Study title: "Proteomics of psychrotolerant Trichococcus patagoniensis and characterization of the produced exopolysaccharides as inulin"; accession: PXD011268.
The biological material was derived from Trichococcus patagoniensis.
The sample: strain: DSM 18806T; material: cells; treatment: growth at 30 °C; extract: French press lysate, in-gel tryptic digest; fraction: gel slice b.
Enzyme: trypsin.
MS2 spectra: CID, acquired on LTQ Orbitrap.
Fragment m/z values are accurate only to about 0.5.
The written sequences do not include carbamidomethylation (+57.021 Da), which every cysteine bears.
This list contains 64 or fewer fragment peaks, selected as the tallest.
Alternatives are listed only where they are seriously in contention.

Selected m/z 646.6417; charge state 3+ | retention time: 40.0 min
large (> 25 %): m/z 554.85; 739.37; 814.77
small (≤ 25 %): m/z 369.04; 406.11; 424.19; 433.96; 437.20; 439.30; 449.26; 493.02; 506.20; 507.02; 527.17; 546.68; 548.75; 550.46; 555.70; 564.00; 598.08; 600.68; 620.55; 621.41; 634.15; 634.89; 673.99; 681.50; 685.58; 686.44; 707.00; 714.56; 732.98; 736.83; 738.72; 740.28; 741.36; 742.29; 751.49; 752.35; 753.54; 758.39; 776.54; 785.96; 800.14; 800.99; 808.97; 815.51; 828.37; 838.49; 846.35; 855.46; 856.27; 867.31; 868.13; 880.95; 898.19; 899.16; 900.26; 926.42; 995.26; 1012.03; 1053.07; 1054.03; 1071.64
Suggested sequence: EVSASKDEPQWMLDFR [0.99]
Monoisotopic mass: 1936.8989 Da
Error: +2.2 ppm
Bonds covered: 9 of 15
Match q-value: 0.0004
From protein: Iron-regulated ABC transporter membrane component SufB (C8U37_11210, A0A2T5IIW4)
Species: Trichococcus patagoniensis
Order not shown by the fragments: E1-V2, S3-A4, K6-E8, P9-Q10, F15-R16
Annotated peaks: 437.20 [y3]; 546.68 [y8^2]; 550.46 [y4]; 620.55 [b11-H2O^2]; 681.50 [y5]; 732.98 [y11^2]; 751.49 [b13^2]; 776.54 [y12^2]; 808.97 [b14^2]; 828.37 [b8-H2O]; 846.35 [b8]; 855.46 [y14^2]; 867.31 [y6]; 1071.64 [b10]